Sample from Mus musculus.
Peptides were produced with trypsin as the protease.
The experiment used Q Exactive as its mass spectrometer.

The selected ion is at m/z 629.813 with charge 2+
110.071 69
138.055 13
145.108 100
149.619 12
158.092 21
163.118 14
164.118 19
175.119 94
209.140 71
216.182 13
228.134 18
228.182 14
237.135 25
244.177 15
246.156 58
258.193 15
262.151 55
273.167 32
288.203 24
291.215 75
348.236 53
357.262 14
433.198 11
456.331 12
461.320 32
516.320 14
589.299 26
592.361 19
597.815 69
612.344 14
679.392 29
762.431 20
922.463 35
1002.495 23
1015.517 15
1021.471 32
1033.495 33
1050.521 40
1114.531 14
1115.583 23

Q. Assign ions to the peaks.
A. 291.215 y1+ | 348.236 y2+ | 461.320 y3+ | 592.361 y4+ | 679.392 y5+ | 273.167 b1+ | 433.198 b2+ | 762.431 y6-CH4SO+ | 922.463 y7-CH4SO+ | 597.815 precursor-CH4SO++ | 145.108 cleaved tag

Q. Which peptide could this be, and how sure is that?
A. (itraq4)-QC(cam)M(ox)SMLGK(itraq4), probability 99%